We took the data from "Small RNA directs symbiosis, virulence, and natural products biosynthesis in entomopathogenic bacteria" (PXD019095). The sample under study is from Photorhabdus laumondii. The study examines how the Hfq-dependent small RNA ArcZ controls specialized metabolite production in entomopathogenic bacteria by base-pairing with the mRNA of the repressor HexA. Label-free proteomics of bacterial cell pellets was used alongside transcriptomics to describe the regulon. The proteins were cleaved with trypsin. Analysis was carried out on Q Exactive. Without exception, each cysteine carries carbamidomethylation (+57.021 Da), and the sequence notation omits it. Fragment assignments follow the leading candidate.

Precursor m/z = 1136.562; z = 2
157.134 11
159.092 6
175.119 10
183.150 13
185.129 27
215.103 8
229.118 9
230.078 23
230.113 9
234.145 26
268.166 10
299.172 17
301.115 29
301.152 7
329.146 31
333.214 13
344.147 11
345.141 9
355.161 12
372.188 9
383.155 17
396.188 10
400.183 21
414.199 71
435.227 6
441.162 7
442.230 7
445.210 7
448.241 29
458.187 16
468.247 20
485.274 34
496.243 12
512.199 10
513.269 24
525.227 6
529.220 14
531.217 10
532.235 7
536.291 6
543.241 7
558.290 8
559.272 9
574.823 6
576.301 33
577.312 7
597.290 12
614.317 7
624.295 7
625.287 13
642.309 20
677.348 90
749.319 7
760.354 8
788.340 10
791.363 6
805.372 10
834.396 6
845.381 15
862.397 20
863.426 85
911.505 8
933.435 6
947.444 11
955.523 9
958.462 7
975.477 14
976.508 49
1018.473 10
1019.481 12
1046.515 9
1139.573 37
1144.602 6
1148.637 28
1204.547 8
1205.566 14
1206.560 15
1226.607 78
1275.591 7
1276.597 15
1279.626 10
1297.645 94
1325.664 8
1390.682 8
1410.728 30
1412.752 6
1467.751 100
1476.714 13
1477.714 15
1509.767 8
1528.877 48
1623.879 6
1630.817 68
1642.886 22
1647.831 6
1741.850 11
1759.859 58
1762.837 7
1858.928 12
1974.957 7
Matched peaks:
234.145  y2
333.214  y3
448.241  y4
576.301  y5
677.348  y6
863.426  y7
976.508  y8
1139.573  y9
1226.607  y10
1297.645  y11
1410.728  y12
1467.751  y13
1630.817  y14
1759.859  y15
1858.928  y16
185.129  b2
299.172  b3
414.199  b4
513.269  b5
642.309  b6
805.372  b7
862.397  b8
975.477  b9
1046.515  b10
558.290  y5-H2O
559.272  y5-NH3
1741.850  y15-H2O
396.188  b4-H2O
496.243  b5-NH3
624.295  b6-H2O
625.287  b6-NH3
788.340  b7-NH3
958.462  b9-NH3
157.134  a2
485.274  a5
614.317  a6
834.396  a8
215.103  int(DV)
229.118  int(VE)
230.078  int(ND)
230.113  int(TQ)
301.115  int(AND)
329.146  int(NDV)
344.147  int(DVE)
345.141  int(TQD)
400.183  int(ANDV)
435.227  int(LASY)
458.187  int(NDVE)
531.217  int(WTQD)
159.092  Imm-W
577.312  y5 isotope
Best match: LANDVEYGLASYLWTQDVSK (confidence 99%)
Modifications: none
Intensity explained: 72%
Backbone bonds with an ion: 17 of 19
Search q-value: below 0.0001
Protein: 5-carboxymethyl-2-hydroxymuconate semialdehyde dehydrogenase (hpaE, A0A6L9JJ76)
Protein positions: 402-421
Taxon: Photorhabdus laumondii